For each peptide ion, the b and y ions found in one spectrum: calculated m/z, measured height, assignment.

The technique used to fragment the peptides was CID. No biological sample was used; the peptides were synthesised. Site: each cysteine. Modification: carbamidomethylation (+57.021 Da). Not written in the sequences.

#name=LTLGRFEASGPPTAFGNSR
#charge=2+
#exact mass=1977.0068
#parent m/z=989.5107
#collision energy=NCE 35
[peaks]
m=376.194 i=1 "y3"
m=385.245 i=1 "b4"
m=433.215 i=7 "y4"
m=488.267 i=1 "b9++"
m=502.251 i=3 "y10++"
m=541.346 i=10 "b5"
m=565.304 i=3 "b11++"
m=580.284 i=14 "y5"
m=581.286 i=1 "y12++"
m=651.321 i=13 "y6"
m=664.354 i=2 "b13++"
m=688.414 i=11 "b6"
m=699.872 i=4 "b14++"
m=719.341 i=1 "y14++"
m=752.369 i=4 "y7"
m=773.407 i=8 "b15++"
m=797.392 i=8 "y15++"
m=801.917 i=5 "b16++"
m=817.457 i=66 "b7"
m=825.903 i=21 "y16++"
m=849.421 i=15 "y8"
m=882.445 i=26 "y17++"
m=888.494 i=26 "b8"
m=902.455 i=11 "b18++"
m=932.969 i=14 "y18++"
m=946.474 i=90 "y9"
m=975.526 i=22 "b9"
m=1003.496 i=42 "y10"
m=1032.547 i=45 "b10"
m=1090.528 i=40 "y11"
m=1129.600 i=10 "b11"
m=1161.565 i=100 "y12"
m=1226.653 i=5 "b12"
m=1290.607 i=25 "y13"
m=1327.700 i=12 "b13"
m=1398.738 i=20 "b14"
m=1437.676 i=48 "y14"
m=1545.806 i=16 "b15"
m=1593.777 i=1 "y15"
m=1602.828 i=9 "b16"
m=1650.798 i=2 "y16"
m=1716.870 i=6 "b17"
m=1803.902 i=12 "b18"

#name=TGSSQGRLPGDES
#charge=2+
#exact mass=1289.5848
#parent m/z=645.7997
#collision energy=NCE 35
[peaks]
m=235.092 i=2 "y2"
m=246.108 i=1 "b3"
m=333.140 i=1 "b4"
m=350.119 i=1 "y3"
m=387.193 i=1 "y7++"
m=394.206 i=1 "b8++"
m=407.141 i=1 "y4"
m=461.199 i=3 "b5"
m=471.244 i=1 "b10++"
m=479.733 i=1 "y9++"
m=504.194 i=91 "y5"
m=518.221 i=1 "b6"
m=523.249 i=3 "y10++"
m=528.757 i=10 "b11++"
m=566.765 i=7 "y11++"
m=593.278 i=57 "b12++"
m=595.276 i=1 "y12++"
m=617.278 i=9 "y6"
m=674.322 i=10 "b7"
m=773.379 i=3 "y7"
m=787.406 i=100 "b8"
m=830.400 i=18 "y8"
m=884.458 i=2 "b9"
m=941.480 i=4 "b10"
m=958.459 i=5 "y9"
m=1045.491 i=3 "y10"
m=1056.507 i=11 "b11"
m=1132.523 i=1 "y11"
m=1185.549 i=1 "b12"
m=1189.544 i=1 "y12"

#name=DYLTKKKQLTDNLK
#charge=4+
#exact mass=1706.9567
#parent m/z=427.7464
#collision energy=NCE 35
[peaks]
m=147.113 i=1 "y1"
m=245.137 i=1 "y4++"
m=250.478 i=1 "b6+++"
m=260.197 i=1 "y2"
m=279.098 i=4 "b2"
m=293.176 i=1 "b7+++"
m=295.661 i=1 "y5++"
m=311.166 i=1 "b5++"
m=320.522 i=1 "y8+++"
m=335.862 i=1 "b8+++"
m=363.221 i=1 "y9+++"
m=373.557 i=1 "b9+++"
m=374.240 i=3 "y3"
m=375.213 i=2 "b6++"
m=392.182 i=3 "b3"
m=405.919 i=2 "y10+++"
m=407.240 i=3 "b10+++"
m=416.232 i=7 "y7++"
m=439.261 i=1 "b7++"
m=439.601 i=10 "y11+++"
m=445.582 i=1 "b11+++"
m=477.296 i=100 "y12+++"
m=480.280 i=1 "y8++"
m=483.596 i=1 "b12+++"
m=489.267 i=8 "y4"
m=493.229 i=1 "b4"
m=503.290 i=2 "b8++"
m=531.651 i=15 "y13+++"
m=544.327 i=4 "y9++"
m=559.832 i=1 "b9++"
m=590.314 i=4 "y5"
m=608.375 i=2 "y10++"
m=610.356 i=1 "b10++"
m=621.324 i=1 "b5"
m=658.898 i=2 "y11++"
m=667.869 i=1 "b11++"
m=703.398 i=1 "y6"
m=715.440 i=1 "y12++"
m=724.891 i=4 "b12++"
m=749.419 i=1 "b6"
m=781.433 i=1 "b13++"
m=831.457 i=1 "y7"
m=877.514 i=1 "b7"
m=959.552 i=1 "y8"

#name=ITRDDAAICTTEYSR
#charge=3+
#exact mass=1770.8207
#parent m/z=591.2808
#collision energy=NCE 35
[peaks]
m=175.119 i=5 "y1"
m=186.124 i=1 "b3++"
m=213.111 i=3 "y3++"
m=215.139 i=3 "b2"
m=262.151 i=16 "y2"
m=301.151 i=1 "b5++"
m=328.156 i=9 "y5++"
m=371.240 i=4 "b3"
m=372.188 i=12 "b7++"
m=378.680 i=11 "y6++"
m=425.214 i=55 "y3"
m=428.730 i=53 "b8++"
m=458.695 i=90 "y7++"
m=486.267 i=5 "b4"
m=508.745 i=54 "b9++"
m=515.237 i=54 "y8++"
m=550.756 i=27 "y9++"
m=554.257 i=61 "y4"
m=559.269 i=61 "b10++"
m=586.274 i=2 "y10++"
m=601.294 i=16 "b5"
m=609.793 i=15 "b11++"
m=643.788 i=1 "y11++"
m=655.305 i=56 "y5"
m=672.331 i=8 "b6"
m=674.314 i=48 "b12++"
m=701.301 i=3 "y12++"
m=743.368 i=100 "b7"
m=755.846 i=10 "b13++"
m=756.352 i=98 "y6"
m=779.352 i=6 "y13++"
m=799.362 i=13 "b14++"
m=856.452 i=56 "b8"
m=916.383 i=89 "y7"
m=1016.483 i=12 "b9"
m=1029.467 i=7 "y8"
m=1100.504 i=1 "y9"
m=1117.531 i=3 "b10"
m=1286.568 i=1 "y11"
m=1347.621 i=1 "b12"